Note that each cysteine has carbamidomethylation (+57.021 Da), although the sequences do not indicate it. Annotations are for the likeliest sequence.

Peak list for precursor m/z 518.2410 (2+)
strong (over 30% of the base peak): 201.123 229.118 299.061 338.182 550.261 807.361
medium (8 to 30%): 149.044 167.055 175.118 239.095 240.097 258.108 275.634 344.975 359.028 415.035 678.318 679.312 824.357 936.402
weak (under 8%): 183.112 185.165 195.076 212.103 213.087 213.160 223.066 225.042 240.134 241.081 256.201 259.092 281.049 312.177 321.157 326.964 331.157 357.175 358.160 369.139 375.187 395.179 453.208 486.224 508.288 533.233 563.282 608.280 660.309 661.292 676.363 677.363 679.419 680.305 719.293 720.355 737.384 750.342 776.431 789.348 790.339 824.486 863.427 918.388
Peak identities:
* 175.12 = y1
* 338.18 = y2
* 453.21 = y3
* 550.26 = y4
* 275.63 = y4^2
* 678.32 = y5
* 807.36 = y6
* 936.40 = y7
* 229.12 = b2
* 358.16 = b3
* 321.16 = y2-17
* 533.23 = y4-17
* 660.31 = y5-18
* 661.29 = y5-17
* 789.35 = y6-18
* 790.34 = y6-17
* 395.18 = y6-18^2
* 918.39 = y7-18
* 201.12 = a2
* 213.09 = internal PD
* 241.08 = internal EQ[Deamidated]-18
* 258.11 = internal Q[Deamidated]Q
* 259.09 = internal EQ[Deamidated]
Candidate sequences:
1. VEQ[Deamidated]QPDYR: almost certain, 98%
Calculated mass: 1034.4669 Da; Precursor error: +0.5 ppm; Explained intensity: 58%; Observed mass: 1034.467 Da; Residues whose order the peaks leave open: none

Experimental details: Origin (species): Homo sapiens. Sample details: run type: fraction series; strain: Jurkat; material: cell lysate; extract: ubiquitinated peptides (COFRADIC enrichment); method: Q Exactive. Protease: trypsin. Method used for fragmentation: HCD.